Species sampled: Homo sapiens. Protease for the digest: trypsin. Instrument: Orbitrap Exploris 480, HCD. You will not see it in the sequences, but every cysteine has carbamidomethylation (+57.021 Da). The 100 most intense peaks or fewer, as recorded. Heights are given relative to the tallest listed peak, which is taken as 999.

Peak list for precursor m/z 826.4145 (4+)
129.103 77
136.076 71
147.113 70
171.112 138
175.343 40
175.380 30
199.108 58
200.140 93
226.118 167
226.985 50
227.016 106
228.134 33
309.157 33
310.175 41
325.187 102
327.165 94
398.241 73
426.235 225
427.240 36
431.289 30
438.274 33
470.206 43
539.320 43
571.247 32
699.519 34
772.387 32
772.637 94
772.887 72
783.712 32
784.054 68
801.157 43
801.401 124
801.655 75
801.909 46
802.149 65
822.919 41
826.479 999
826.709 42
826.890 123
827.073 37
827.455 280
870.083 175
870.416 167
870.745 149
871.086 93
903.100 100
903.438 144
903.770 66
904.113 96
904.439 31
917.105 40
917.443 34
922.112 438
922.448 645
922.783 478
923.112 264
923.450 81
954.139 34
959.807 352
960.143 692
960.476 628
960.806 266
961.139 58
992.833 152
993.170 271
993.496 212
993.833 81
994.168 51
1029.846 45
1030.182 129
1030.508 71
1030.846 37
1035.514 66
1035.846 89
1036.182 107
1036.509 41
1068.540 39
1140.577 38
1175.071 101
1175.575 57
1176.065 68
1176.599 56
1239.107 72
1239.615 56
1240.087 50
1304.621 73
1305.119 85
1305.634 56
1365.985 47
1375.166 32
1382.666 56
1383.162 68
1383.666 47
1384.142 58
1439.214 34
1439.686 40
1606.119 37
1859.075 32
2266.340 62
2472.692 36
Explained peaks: y1-H2O at 129.103; immonium Y at 136.076; y1 at 147.113; a2 at 171.112; b2 at 199.108; int(QV-CO) at 200.140; int(PQ) at 226.118; int(QV) at 228.134; b3-H2O at 309.157; y2 at 310.175; int(PQV) at 325.187; b3 at 327.165; a4 at 398.241; b4 at 426.235; b4+i at 427.240; int(PQVI) at 438.274; y3 at 470.206; b5 at 539.320; y4 at 571.247; y21(3+) at 783.712; y29(4+) at 801.157; y29(4+)+i at 801.401; y29(4+)+2i at 801.655; y29(4+)+3i at 801.909; y23(3+) at 870.083; y23(3+)+i at 870.416; y23(3+)+2i at 870.745; y23(3+)+3i at 871.086; y24(3+) at 903.100; y24(3+)+i at 903.438; y24(3+)+2i at 903.770; y24(3+)+3i at 904.113; y25(3+) at 922.112; y25(3+)+i at 922.448; y25(3+)+2i at 922.783; y25(3+)+3i at 923.112; y26(3+) at 959.807; y26(3+)+i at 960.143; y26(3+)+2i at 960.476; y26(3+)+3i at 960.806; y27(3+) at 992.833; y27(3+)+i at 993.170; y27(3+)+2i at 993.496; y27(3+)+3i at 993.833; y28(3+) at 1035.514; y28(3+)+i at 1035.846; y28(3+)+2i at 1036.182; y28(3+)+3i at 1036.509; y21(2+) at 1175.071; y21(2+)+i at 1175.575; y22(2+) at 1239.107; y22(2+)+i at 1239.615; y23(2+) at 1304.621; y23(2+)+i at 1305.119; y25(2+) at 1382.666; y25(2+)+i at 1383.162; y25(2+)+2i at 1383.666; y26(2+) at 1439.214; b14-H2O at 1439.686
Possible peptides:
#1 TPQVIGVMQSQNSSAGNRGPRPLEQVTCYK - 90%
Calculated monoisotopic mass: 3301.6296 Da | Mass error: -0.2 ppm | Share of listed intensity explained: 71% | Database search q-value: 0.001 | Protein match: Cleavage and polyadenylation specificity factor subunit 4 (CPSF4, O95639) | Precursor neutral mass: 3301.629 Da